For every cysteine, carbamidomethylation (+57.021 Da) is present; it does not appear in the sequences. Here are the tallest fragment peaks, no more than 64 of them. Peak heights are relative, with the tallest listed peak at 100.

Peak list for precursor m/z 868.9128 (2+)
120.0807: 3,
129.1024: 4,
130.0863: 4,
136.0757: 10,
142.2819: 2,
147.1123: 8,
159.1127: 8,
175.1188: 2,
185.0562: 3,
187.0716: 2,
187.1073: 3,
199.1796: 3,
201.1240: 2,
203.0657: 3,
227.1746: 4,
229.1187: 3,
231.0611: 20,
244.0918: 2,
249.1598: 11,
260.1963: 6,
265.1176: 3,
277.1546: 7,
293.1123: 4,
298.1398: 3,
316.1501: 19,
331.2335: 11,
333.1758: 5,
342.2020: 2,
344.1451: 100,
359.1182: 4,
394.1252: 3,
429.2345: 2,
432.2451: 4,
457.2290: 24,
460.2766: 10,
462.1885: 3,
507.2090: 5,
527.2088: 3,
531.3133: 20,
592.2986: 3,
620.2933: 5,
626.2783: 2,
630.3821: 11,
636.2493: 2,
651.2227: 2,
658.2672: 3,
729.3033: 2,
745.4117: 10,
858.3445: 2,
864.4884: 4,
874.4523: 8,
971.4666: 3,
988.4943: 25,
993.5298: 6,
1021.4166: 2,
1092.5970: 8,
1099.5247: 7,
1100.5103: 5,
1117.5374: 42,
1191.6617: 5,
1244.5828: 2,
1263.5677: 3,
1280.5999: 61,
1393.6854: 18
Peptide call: DDILYENEDVAEALK (99%)
Mods: none
Elemental formula: C75H117N17O30
Precursor mass error: -2.4 ppm
Explained intensity: 85%
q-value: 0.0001
Source protein: Cytochrome b-c1 complex subunit 7 (PSYICH_LOCUS14193, A0A9P0GG24)
Species: Psylliodes chrysocephalus
Assignments:
m/z 129.10: y1-H2O
m/z 130.09: y1-NH3
m/z 136.08: imm(Y)
m/z 147.11: y1
m/z 199.18: internal IL-CO
m/z 201.12: internal DI-CO
m/z 203.07: a2
m/z 227.17: internal IL
m/z 229.12: internal DI
m/z 231.06: b2
m/z 244.09: internal EN
m/z 249.16: internal LY-CO
m/z 260.20: y2
m/z 265.12: internal YE-CO
m/z 277.15: internal LY
m/z 293.11: internal YE
m/z 316.15: a3
m/z 331.23: y3
m/z 342.20: internal DIL
m/z 344.15: b3
m/z 359.12: internal NED
m/z 429.23: a4
m/z 457.23: b4
m/z 460.28: y4
m/z 531.31: y5
m/z 592.30: a5
m/z 620.29: b5
m/z 630.38: y6
m/z 745.41: y7
m/z 874.45: y8
m/z 971.47: y9-NH3
m/z 988.49: y9
m/z 1099.52: y10-H2O
m/z 1100.51: y10-NH3
m/z 1117.54: y10
m/z 1263.57: y11-NH3
m/z 1280.60: y11
m/z 1393.69: y12

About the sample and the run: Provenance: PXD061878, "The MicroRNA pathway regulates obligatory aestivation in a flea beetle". Species sampled: Psylliodes chrysocephalus. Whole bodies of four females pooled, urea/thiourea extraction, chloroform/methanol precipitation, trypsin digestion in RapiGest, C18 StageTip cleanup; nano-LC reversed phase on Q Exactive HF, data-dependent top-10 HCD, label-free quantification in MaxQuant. Experimental condition: material: whole body, adult females (pool of 4). Protein cleavage by trypsin. Fragmentation | HCD.